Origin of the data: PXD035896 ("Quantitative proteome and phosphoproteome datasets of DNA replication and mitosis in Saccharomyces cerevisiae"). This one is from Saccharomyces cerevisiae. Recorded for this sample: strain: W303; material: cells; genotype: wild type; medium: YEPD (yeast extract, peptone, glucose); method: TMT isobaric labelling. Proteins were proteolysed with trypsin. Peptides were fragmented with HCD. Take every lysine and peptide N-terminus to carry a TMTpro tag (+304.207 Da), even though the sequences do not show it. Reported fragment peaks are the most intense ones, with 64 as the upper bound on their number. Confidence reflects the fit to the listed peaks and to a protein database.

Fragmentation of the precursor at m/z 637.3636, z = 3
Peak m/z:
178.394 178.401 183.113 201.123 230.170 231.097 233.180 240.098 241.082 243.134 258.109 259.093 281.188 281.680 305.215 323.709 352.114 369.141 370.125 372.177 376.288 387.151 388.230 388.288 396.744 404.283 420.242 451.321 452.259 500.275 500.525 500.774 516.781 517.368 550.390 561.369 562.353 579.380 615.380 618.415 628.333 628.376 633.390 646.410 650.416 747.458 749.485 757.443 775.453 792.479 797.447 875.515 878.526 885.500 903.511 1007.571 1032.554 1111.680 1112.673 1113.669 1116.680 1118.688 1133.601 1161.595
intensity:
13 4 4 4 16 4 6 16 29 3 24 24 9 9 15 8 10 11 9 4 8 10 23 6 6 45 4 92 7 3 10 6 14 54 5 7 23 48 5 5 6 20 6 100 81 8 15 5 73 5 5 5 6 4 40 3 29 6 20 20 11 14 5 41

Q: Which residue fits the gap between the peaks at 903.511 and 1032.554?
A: Gap 129.043: glutamate (E), residue mass 129.043.

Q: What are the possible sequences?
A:
- VLEEQEEVAQK	99%

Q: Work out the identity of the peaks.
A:
451.321  y1
579.380  y2
650.416  y3
749.485  y4
878.526  y5
1007.571  y6
404.283  b1
517.368  b2
646.410  b3
775.453  b4
903.511  b5
1032.554  b6
1161.595  b7
561.369  y2-H2O
562.353  y2-NH3
281.680  y2-NH3²⁺
633.390  y3-NH3
757.443  b4-H2O
885.500  b5-H2O
376.288  a1
618.415  a3
747.458  a4
875.515  a5
1133.601  a7
231.097  internal-EE-CO
240.098  internal-EQ-H2O
241.082  internal-EE-H2O
243.134  internal-LE
258.109  internal-EQ
259.093  internal-EE
369.141  internal-EEQ-H2O
372.177  internal-LEE
387.151  internal-EEQ
305.215  cleaved tag

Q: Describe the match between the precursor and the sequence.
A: The calculated m/z is 637.3624, so the error is +1.9 ppm.

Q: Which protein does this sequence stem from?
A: Metallothionein expression activator (ACE2, P21192), residues 229 to 239.

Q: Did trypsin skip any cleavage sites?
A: Missed cleavages: none.

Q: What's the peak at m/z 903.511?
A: It is b5 at m/z 903.511: the first 5 residues (VLEEQ), charge 1+.